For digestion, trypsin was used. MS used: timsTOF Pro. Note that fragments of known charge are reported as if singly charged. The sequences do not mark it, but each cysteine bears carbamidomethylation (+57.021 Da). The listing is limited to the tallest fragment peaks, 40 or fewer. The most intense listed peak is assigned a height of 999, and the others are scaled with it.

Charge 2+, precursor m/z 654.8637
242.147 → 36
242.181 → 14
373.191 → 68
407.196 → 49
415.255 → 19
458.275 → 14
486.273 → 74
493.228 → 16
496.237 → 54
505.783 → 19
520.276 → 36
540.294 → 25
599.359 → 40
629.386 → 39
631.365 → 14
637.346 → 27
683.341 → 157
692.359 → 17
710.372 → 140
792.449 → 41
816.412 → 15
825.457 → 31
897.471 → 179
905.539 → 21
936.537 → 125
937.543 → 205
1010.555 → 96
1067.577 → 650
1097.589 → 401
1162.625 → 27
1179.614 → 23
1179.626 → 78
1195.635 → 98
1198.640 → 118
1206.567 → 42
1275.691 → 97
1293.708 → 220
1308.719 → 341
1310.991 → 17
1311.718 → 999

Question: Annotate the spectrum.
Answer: y8 = 1067.577 | parent = 1308.719 | y5 = 710.372 | y7 = 936.537 | y9 = 1195.635 | b4 = 486.273 | b3 = 373.191 | y4 = 496.237 | b5 = 599.359 | b2 = 242.147 | b9 = 1162.625 | y5-18 = 692.359 | internal-K[hydroxyisobutyryl]DY = 493.228 | a4 = 458.275

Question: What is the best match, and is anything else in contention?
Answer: LQMILK[hydroxyisobutyryl]DYAK (highly likely)

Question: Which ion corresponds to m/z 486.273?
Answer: The peak at m/z 486.273 is assigned to b4, which represents the first 4 residues (LQMI), charge 1+.

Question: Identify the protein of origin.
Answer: Peroxisomal multifunctional enzyme type 2 (Hsd17b4, P51660), residues 725 to 734.